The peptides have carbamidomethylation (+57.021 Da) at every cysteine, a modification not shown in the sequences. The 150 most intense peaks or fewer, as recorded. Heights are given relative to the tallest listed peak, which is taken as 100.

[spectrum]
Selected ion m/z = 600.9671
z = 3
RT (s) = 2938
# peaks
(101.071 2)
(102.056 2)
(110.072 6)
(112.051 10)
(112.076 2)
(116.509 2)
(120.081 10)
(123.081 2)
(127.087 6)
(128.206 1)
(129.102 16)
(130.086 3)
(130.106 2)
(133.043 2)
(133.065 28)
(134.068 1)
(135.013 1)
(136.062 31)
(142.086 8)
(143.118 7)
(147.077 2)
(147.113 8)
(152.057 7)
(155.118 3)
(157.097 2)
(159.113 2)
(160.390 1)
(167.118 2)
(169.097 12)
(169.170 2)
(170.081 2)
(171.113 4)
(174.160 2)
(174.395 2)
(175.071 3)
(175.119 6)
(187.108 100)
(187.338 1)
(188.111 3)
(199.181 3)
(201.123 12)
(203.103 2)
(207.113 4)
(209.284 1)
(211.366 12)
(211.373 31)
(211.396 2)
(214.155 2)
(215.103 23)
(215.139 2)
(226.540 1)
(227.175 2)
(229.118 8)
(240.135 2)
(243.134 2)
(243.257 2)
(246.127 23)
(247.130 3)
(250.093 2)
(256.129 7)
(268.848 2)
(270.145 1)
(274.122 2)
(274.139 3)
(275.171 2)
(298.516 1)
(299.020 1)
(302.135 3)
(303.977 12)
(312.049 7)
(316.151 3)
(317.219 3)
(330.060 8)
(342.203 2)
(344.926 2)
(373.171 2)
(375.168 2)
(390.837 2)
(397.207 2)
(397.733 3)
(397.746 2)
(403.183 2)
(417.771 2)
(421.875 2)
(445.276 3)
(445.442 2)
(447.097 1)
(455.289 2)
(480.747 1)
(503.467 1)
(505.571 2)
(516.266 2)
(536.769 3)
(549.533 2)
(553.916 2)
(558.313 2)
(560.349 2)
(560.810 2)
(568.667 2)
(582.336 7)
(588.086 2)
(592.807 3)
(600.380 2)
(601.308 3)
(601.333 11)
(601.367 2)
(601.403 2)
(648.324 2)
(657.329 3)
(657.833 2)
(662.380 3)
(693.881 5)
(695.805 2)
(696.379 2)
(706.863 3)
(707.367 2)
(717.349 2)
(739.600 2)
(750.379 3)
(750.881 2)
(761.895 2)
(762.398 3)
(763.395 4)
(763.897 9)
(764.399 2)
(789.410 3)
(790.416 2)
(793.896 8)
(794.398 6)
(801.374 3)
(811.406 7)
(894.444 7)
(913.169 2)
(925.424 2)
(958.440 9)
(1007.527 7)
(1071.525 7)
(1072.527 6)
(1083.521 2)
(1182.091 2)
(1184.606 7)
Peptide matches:
1. DVSSVELLM(ox)N(deam)NHQGIK	90%
2. DVSSVELLM(ox)NN(deam)HQGIK	5%
Mods: oxidation on M9 and deamidation on N10; Elemental formula: C75H125N21O28S; Monoisotopic mass: 1799.8724 Da; Share of listed intensity explained: 41%; Backbone bonds with an ion: 13 of 15; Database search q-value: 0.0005; Source protein: Spectrin beta chain, non-erythrocytic 1 (Sptbn1, Q62261); Protein positions: 1942-1957; Protein's organism: Mus musculus; Observed mass: 1799.879 Da; Order not shown by the fragments: D1-V2, G14-I15
Matched peaks for the leading candidate: imm Q (101.07), imm E (102.06), imm H (110.07), y1-H2O (129.10), y1-NH3 (130.09), y1-H2O isotope (130.11), y1 (147.11), y3++ (159.11), a2 (187.11), a2 isotope (188.11), b2 (215.10), a3 (274.14), b3 (302.14), SVE internal (316.15), y3 (317.22), VEL internal (342.20), SSVE internal (403.18), y4 (445.28), VELL internal (455.29), y10-CH4SO++ (560.81), y5 (582.34), y10++ (592.81), y11-H2O++ (648.32), y11++ (657.33), y11++ isotope (657.83), y6 (696.38), y12++ (706.86), y12++ isotope (707.37), y13++ (750.38), y13++ isotope (750.88), y14-CH4SO++ (761.90), y14-CH4SO++ isotope (762.40), y14++ (793.90), y14++ isotope (794.40), y7 (811.41), y8-CH4SO (894.44), y8 (958.44), y9-CH4SO (1007.53), y9 (1071.53), y9 isotope (1072.53), y10 (1184.61)

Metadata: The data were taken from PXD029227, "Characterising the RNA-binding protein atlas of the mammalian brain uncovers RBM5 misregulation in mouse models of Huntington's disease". Taxonomy: Mus musculus. Experimental condition: material: brain hemisphere dissociated cells; genotype: wild type (R6/2 littermate); treatment: not cross-linked; extract: oligo(dT) pull-down of RNA-bound peptides; method: Q Exactive HF, C18 nanoLC, DDA. The protease here was trypsin. Fragmentation: HCD.